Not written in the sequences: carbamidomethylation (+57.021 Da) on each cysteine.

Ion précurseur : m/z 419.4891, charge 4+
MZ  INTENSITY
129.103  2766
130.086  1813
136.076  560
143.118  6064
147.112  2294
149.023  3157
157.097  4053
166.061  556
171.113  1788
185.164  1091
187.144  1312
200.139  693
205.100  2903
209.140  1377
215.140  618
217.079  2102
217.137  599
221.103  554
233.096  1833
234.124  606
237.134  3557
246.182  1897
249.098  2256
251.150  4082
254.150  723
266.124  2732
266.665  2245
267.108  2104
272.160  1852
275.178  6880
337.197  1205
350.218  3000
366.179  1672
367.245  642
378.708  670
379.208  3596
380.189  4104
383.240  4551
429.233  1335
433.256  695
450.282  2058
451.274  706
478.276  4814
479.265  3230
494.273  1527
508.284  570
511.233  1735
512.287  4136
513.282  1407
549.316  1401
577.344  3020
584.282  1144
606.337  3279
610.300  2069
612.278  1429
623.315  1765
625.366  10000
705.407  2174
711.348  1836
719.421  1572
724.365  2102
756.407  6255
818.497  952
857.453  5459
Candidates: {"VLHQVAGLTMLEHVK": "99%"}
Formula: C75H127N21O20S
Theoretical neutral mass: 1673.9287 Da
Precursor error: -0.8 ppm
Cleavages seen: 11 of 14
Source protein: Bifunctional protein GlmU (glmU, Q8DSX2)
Protein positions: 23-37
Measured neutral mass: 1673.927 Da
Residues the ladder does not order: V1-H3, A6-G7
Fragment ions: 147.112 -> y1+, 246.182 -> y2+, 383.240 -> y3+, 512.287 -> y4+, 625.366 -> y5+, 756.407 -> y6+, 378.708 -> y6++, 857.453 -> y7+, 429.233 -> y7++, 350.218 -> b3+, 478.276 -> b4+, 577.344 -> b5+, 705.407 -> b7+, 818.497 -> b8+, 129.103 -> y1-H2O+, 130.086 -> y1-NH3+, 494.273 -> y4-H2O+, 451.274 -> b9-H2O++, 185.164 -> a2+, 450.282 -> a4+, 254.150 -> GLT-H2O internal, 272.160 -> GLT internal, 366.179 -> EHV internal, 379.208 -> LHQ internal, 479.265 -> LEHV internal, 511.233 -> MLEH internal

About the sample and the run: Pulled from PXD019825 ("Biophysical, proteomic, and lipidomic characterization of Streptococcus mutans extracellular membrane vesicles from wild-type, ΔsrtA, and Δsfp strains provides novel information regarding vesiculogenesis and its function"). The sample under study is from Streptococcus mutans serotype C. Sample details: material: cytoplasmic membrane; medium: Terleckyj defined medium; genotype: srtA deletion. Digest: trypsin. Mass spectrometer used: Q Exactive HF.